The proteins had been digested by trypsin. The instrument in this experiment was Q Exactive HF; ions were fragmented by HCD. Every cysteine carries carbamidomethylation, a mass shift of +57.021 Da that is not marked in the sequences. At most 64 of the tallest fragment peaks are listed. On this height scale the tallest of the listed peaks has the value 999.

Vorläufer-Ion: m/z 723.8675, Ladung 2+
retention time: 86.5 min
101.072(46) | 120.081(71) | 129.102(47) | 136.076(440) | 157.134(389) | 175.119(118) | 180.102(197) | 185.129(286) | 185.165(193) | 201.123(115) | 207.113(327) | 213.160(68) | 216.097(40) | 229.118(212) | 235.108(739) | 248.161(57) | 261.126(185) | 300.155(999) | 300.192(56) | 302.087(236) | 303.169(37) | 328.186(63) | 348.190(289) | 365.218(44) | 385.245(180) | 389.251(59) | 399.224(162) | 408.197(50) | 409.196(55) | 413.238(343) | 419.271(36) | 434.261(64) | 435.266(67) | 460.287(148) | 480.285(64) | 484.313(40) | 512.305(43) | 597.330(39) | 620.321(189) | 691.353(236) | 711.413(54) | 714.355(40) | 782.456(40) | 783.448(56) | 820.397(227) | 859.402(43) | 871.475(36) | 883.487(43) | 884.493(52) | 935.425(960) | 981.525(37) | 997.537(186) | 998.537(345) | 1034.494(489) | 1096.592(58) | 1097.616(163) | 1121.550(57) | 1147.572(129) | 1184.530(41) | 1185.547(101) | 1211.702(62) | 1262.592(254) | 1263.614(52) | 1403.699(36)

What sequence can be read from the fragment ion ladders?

Charge 2+ and m/z 723.8675 put the neutral mass of the precursor at 1445.720 Da.

y series (read from the C-terminus; start 19.018, water plus a proton):
y1 175.119: +156.101 = R
y3 389.251: +214.132 = a gap that may be L/I + T (this step gives no order)
y4 460.287: +71.036 = A
y5 620.321: +160.034 = C(+57.02)
y6 691.353: +71.032 = A
y7 820.397: +129.044 = E
y8 935.425: +115.028 = D
y9 1034.494: +99.069 = V
y10 1147.572: +113.078 = L/I
y11 1262.592: +115.020 = D
From the last y ion to the whole peptide (MH+): 184.14 = a gap that may be A + L/I (this step gives no order)

In the b series, reading runs from the N-terminus and begins at a proton (1.007):
b2 185.129: +184.122 = a gap that may be A + L/I (this step gives no order)
b3 300.155: +115.026 = D
b4 413.238: +113.083 = L/I
b5 512.305: +99.067 = V

So far the sequence reads <gap 184.122>DLVDEACA<gap 214.132>R, with masses in place of the unread parts. Each L may be isoleucine.

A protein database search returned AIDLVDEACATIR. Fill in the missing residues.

The gap of 184.122 is AI, calculated 184.121.
The gap of 214.132 is TI, calculated 214.132.
The whole peptide comes to 1445.718 Da, against 1445.720 measured.

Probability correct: 99%
Matched peaks:
157.134: a2+
175.119: y1+
185.129: b2+
185.165: internal LV-CO
201.123: internal ID-CO
213.160: internal LV
229.118: internal ID
300.155: b3+
328.186: internal DLV
385.245: a4+
389.251: y3+
413.238: b4+
460.287: y4+
484.313: a5+
512.305: b5+
620.321: y5+
691.353: y6+
820.397: y7+
935.425: y8+
1034.494: y9+
1147.572: y10+
1262.592: y11+